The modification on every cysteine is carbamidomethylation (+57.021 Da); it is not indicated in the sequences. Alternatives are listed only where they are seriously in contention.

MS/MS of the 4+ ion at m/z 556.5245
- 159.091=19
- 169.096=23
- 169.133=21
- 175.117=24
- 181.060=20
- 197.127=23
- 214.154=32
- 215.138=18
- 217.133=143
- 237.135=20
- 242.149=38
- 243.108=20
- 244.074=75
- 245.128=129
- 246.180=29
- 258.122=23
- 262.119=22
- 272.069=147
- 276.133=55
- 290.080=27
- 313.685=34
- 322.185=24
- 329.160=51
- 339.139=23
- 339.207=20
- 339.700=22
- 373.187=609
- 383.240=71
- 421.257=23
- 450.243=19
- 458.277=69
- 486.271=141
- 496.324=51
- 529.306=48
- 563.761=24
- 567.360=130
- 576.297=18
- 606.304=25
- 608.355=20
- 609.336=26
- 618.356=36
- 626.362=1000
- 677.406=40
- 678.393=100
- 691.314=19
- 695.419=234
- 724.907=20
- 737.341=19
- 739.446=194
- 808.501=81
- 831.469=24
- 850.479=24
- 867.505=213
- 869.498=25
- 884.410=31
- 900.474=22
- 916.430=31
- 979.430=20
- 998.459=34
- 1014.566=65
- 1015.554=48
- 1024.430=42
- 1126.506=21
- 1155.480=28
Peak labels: y2 +VK (246.180), y3 +H (383.240), y4 +L (496.324), y5 +A (567.360), y6 +Q (695.419), y7 +L (808.501), y13++ (724.907), b2 +EC (290.080), y6-NH3 (678.393), y6-NH3++ (339.700), b2-H2O (272.069), b9-H2O (1024.430), b10-H2O (1155.480), internal-ALH (322.185), internal-SNH (339.139), internal-ALHV (421.257), internal-QALH (450.243)
Proposed sequence: ECFSNHPLGMNQLQALHVK
Assignment confidence: 90%
Competing matches: none close
Modifications: only the fixed ones
Precursor mass error: -1.6 ppm
Explained intensity: 23%
Bonds covered: 8 of 18
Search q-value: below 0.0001
From protein: LETM1 domain-containing protein 1 (LETMD1, Q6P1Q0)
Measured neutral mass: 2222.069 Da
Residues the ladder does not order: E1-C2, F3-H6, P7-Q12, V18-K19

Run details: In terms of species, the sample is from Homo sapiens. Sample conditions: material: retinal pigment epithelium, organelle-enriched fraction; clinical group: early AMD (Minnesota Grading System stage 2). The proteins were cleaved with trypsin. Spectra were acquired on Orbitrap Fusion Lumos.